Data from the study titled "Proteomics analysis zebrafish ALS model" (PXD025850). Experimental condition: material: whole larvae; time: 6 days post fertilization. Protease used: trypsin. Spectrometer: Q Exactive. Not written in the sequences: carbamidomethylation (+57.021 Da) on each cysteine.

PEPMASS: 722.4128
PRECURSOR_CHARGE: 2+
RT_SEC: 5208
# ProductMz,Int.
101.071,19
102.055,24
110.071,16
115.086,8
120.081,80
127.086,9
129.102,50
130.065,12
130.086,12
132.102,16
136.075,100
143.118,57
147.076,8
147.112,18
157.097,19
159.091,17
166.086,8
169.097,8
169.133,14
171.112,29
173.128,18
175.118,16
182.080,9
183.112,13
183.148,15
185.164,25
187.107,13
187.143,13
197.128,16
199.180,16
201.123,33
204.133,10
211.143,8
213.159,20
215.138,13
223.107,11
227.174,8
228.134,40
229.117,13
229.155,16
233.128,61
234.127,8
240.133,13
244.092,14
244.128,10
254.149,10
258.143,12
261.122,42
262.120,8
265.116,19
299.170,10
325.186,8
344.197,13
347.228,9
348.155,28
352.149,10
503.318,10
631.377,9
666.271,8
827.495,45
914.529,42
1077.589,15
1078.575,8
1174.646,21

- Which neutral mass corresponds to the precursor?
  1442.811 Da, the result of (m/z minus 1.00728) times 2.

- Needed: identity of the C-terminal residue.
  Lysine [K].

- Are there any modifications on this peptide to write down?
  Nope.

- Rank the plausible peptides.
  VGLPYSPVQGVSIK (confidence 0.99)

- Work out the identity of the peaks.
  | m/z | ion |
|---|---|
| 147.112 | y1 |
| 347.228 | y3 |
| 503.318 | y5 |
| 631.377 | y6 |
| 827.495 | y8 |
| 914.529 | y9 |
| 1077.589 | y10 |
| 1174.646 | y11 |
| 157.097 | b2 |
| 130.086 | y1-17 |
| 129.102 | a2 |
| 244.128 | internal GVS |
| 325.186 | internal PVQ |
| 348.155 | internal PYS |
| 101.071 | immonium Q |
| 136.075 | immonium Y |

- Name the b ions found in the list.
  b2.

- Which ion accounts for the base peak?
  Ion: immonium Y. m/z: 136.075. Corresponds to the immonium ion of tyrosine.